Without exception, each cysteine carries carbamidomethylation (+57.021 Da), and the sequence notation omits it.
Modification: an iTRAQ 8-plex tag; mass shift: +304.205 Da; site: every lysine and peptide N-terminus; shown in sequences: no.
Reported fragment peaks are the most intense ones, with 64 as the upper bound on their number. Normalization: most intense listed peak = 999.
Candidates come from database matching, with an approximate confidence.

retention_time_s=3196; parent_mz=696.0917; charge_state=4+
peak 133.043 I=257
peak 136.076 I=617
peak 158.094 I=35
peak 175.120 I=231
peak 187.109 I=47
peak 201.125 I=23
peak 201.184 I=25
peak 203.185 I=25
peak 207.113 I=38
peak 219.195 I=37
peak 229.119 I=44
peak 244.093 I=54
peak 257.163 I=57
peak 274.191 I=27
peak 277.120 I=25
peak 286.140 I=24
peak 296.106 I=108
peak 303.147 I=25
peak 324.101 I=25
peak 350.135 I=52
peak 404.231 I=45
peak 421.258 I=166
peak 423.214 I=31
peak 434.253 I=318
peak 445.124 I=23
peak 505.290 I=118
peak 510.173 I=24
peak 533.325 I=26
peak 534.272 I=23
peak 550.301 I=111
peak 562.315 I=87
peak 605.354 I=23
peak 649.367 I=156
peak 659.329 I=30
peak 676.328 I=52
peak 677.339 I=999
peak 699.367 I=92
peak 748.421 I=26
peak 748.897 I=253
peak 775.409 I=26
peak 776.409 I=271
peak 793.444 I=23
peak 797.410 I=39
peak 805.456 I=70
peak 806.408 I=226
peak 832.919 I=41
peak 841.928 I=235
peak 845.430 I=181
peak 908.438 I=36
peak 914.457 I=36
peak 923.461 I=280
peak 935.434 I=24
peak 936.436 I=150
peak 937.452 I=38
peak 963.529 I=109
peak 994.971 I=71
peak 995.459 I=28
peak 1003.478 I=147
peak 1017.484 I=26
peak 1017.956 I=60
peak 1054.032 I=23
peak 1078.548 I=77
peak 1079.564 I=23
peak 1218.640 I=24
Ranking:
1) EAGDVCYADVYRDGTGVVEFVR [0.99]
Modifications: only the fixed ones; Formula: C114[13C]7H185N32[15N]O40S; Theoretical neutral mass: 2780.3382 Da; Mass error: -0.2 ppm; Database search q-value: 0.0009; Stretches of unproven order: Y11-R12, G14-T15
Assignments: 133.043 -> imm C(cam), 136.076 -> imm Y, 158.094 -> y1-NH3, 175.120 -> y1, 201.125 -> int VE-CO, 229.119 -> int VE, 244.093 -> int AGD, 257.163 -> y2-NH3, 274.191 -> y2, 277.120 -> int EF, 286.140 -> int ADV, 296.106 -> int CY-CO, 324.101 -> int CY, 350.135 -> int YAD, 404.231 -> y3-NH3, 421.258 -> y3, 434.253 -> b1, 505.290 -> b2, 510.173 -> int CYAD, 534.272 -> int DVYR, 550.301 -> y4, 562.315 -> b3, 649.367 -> y5, 659.329 -> b4-H2O, 677.339 -> b4, 699.367 -> y12^2, 748.421 -> y6, 748.897 -> y13^2, 776.409 -> b5, 797.410 -> y14-H2O^2, 805.456 -> y7, 806.408 -> y14^2, 832.919 -> y15-H2O^2, 841.928 -> y15^2, 908.438 -> a6, 914.457 -> y16-H2O^2, 923.461 -> y16^2, 936.436 -> b6, 937.452 -> b6 13C, 963.529 -> y9, 994.971 -> y17-NH3^2, 995.459 -> y17-NH3^2 13C, 1003.478 -> y17^2, 1017.484 -> b16^2, 1078.548 -> y10, 1079.564 -> y10 13C

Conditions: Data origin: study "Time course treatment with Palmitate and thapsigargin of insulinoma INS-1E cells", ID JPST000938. In terms of species, the sample is from Rattus rattus. Sample details: material: INS-1E insulinoma cells; strain: INS-1E. enzyme=trypsin. Fragmentation by HCD; spectra measured on LTQ Orbitrap Velos.